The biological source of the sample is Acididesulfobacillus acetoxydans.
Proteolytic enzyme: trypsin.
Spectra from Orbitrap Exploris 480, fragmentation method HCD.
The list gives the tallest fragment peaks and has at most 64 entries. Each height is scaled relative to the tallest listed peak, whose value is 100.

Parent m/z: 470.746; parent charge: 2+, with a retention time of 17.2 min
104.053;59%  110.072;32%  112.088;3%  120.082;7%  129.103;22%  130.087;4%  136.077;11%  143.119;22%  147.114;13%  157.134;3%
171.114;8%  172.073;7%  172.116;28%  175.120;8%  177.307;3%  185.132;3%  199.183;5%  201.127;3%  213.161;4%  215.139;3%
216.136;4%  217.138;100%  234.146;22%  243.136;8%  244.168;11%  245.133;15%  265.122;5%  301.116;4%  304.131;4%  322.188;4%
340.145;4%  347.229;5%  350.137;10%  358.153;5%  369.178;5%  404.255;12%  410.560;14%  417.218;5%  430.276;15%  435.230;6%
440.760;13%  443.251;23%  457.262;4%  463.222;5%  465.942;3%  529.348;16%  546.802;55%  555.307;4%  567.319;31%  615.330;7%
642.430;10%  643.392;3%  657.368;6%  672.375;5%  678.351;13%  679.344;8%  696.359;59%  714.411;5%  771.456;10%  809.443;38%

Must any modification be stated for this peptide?
No, there is none to report.

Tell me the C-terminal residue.
K, lysine.

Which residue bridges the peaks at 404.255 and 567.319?
That is a gap of 163.064, so it matches tyrosine (Y) (residue mass 163.063).

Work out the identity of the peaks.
{"147.114": "y1 +K", "234.146": "y2 +S", "347.229": "y3 +I", "404.255": "y4 +G", "567.319": "y5 +Y", "696.359": "y6 +E", "809.443": "y7 +L", "245.133": "b2 +ML", "129.103": "y1-H2O", "130.087": "y1-NH3", "216.136": "y2-H2O", "678.351": "y6-H2O", "217.138": "a2", "143.119": "int. GI-CO", "171.114": "int. GI", "215.139": "int. LE-CO", "243.136": "int. LE", "350.137": "int. EYG", "463.222": "int. LEYG", "104.053": "immonium M", "136.077": "immonium Y"}

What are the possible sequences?
MLEYGISK - 0.99